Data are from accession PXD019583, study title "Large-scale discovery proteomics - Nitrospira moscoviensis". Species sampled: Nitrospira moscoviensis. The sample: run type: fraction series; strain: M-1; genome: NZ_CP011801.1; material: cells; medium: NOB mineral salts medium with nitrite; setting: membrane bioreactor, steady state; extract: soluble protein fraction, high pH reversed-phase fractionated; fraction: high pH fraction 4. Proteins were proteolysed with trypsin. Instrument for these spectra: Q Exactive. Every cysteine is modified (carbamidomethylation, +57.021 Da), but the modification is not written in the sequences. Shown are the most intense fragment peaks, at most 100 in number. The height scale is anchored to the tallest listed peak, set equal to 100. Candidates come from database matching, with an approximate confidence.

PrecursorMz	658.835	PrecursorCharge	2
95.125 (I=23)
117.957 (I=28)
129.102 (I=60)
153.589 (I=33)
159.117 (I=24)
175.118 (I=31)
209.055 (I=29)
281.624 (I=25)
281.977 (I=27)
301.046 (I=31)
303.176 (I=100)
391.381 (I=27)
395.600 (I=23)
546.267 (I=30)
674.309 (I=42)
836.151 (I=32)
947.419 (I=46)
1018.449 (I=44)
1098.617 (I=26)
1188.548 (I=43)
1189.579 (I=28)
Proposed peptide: KGLASWQQDGAR, 90%
Modifications: none
Elemental formula: C56H89N19O18
Calculated monoisotopic mass: 1315.6633 Da
Matched intensity: 45%
Bonds covered: 7 of 11
Organism: Nitrospira moscoviensis
Neutral mass: 1315.655 Da
Stretches of unproven order: G2-L3, S5-W6, Q8-D9, G10-A11
Peaks accounted for: 175.12 (y1); 303.18 (y3); 546.27 (y5); 674.31 (y6); 947.42 (y8); 1018.45 (y9); 1188.55 (y11)